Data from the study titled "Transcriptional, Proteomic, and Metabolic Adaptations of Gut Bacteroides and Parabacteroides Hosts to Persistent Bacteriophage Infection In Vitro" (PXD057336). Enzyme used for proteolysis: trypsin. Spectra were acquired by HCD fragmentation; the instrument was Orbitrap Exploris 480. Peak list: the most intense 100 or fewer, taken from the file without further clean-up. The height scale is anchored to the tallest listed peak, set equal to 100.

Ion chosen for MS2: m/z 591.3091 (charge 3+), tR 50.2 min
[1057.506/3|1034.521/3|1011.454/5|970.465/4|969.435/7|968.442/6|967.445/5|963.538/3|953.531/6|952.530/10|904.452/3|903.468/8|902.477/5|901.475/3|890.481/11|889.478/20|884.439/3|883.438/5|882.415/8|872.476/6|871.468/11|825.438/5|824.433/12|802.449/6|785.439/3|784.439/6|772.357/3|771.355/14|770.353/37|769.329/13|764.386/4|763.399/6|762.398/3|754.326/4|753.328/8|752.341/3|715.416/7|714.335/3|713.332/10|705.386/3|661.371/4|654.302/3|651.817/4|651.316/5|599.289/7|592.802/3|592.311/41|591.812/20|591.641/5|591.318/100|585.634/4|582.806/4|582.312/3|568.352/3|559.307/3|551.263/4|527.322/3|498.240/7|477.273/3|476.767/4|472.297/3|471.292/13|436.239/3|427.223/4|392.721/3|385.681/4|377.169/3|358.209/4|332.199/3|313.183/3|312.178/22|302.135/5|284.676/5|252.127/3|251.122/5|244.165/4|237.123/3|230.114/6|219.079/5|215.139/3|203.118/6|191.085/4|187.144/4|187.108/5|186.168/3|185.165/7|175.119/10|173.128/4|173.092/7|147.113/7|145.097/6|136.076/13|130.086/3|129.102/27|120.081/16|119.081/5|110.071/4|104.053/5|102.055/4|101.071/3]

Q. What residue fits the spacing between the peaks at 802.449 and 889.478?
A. The observed gap, 87.029, agrees with the residue mass of serine (S), 87.032.

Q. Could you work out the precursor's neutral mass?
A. It comes to 1770.905 Da, via (m/z − 1.00728) × 3.

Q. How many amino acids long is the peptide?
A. It contains 17 residues.

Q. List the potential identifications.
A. KGTLAPFSSIGNTADHR [high]

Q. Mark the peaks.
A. y1 = 175.119 | y2 = 312.178 | y4 = 498.240 | y5 = 599.289 | y6 = 713.332 | y7 = 770.353 | y7++ = 385.681 | y8 = 883.438 | y9 = 970.465 | y10 = 1057.506 | y12++ = 651.316 | b5 = 471.292 | b6++ = 284.676 | b7 = 715.416 | b7++ = 358.209 | b8 = 802.449 | b9 = 889.478 | y7-H2O = 752.341 | y7-NH3 = 753.328 | y7-NH3++ = 377.169 | b8-H2O = 784.439 | b8-H2O++ = 392.721 | b9-H2O = 871.468 | b9-H2O++ = 436.239 | p-NH3+++ = 585.634 | internal-TA-CO = 145.097 | internal-TA = 173.092 | internal-TL-CO = 187.144 | internal-TL = 215.139 | Imm-H = 110.071 | Imm-F = 120.081 | y2 isotope = 313.183 | b5 isotope = 472.297 | y12++ isotope = 651.817 | y6 isotope = 714.335 | y7-NH3 isotope = 754.326 | y7 isotope = 771.355 | y7 2nd isotope = 772.357 | b8-H2O isotope = 785.439 | b9-H2O isotope = 872.476 | y8 isotope = 884.439 | b9 isotope = 890.481
Looks chimeric with: TQKYELLMR/2 at m/z 591.32, with b2 = 230.114 | y5 = 661.371 | b6 = 763.399 | y6 = 824.433 | y7 = 952.530